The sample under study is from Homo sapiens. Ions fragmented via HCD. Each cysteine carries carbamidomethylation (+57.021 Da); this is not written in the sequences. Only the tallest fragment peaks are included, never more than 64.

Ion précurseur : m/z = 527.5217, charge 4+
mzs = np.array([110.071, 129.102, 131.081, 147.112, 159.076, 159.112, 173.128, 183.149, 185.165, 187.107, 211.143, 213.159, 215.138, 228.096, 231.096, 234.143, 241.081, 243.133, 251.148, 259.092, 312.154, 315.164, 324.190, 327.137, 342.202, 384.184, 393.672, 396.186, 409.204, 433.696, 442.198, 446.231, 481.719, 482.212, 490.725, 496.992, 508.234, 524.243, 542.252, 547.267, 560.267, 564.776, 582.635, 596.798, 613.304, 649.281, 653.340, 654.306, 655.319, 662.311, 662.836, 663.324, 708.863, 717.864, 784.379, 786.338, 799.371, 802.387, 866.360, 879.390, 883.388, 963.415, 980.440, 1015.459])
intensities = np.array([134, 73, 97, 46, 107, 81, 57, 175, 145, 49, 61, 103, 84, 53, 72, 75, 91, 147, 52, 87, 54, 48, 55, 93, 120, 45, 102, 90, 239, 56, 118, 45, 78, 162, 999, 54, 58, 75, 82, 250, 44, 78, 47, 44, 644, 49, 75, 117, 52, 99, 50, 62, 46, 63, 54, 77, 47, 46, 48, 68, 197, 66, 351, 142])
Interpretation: GTSVQSIELVLPPHANHHGN, 99%
Formula: C91H143N29O29
Error: -1.4 ppm
Backbone bonds with an ion: 11 of 19
From protein: Acetyl-coenzyme A thioesterase (ACOT12, Q8WYK0)
Position in protein: 180-199
Organism: Homo sapiens
Neutral mass: 2106.058 Da
Order taken from the database: G1-T2, S3-S6, A15-H17, H18-N20
Peaks accounted for:
327.137 y3
649.281 y6
786.338 y7
393.672 y7^2
883.388 y8
442.198 y8^2
980.440 y9
490.725 y9^2
547.267 y10^2
596.798 y11^2
653.340 y12^2
717.864 y13^2
159.076 b2
560.267 b6
802.387 b8
866.360 y8-17
963.415 y9-17
482.212 y9-17^2
708.863 y13-18^2
228.096 b3-18
542.252 b6-18
784.379 b8-18
131.081 a2
159.112 int SV-28
183.149 int LP-28
185.165 int LV-28
187.107 int SV
211.143 int LP
213.159 int LV
215.138 int IE-28
243.133 int IE
315.164 int SVQ
324.190 int ELV-18
342.202 int ELV
654.306 int PPHANH
110.071 imm H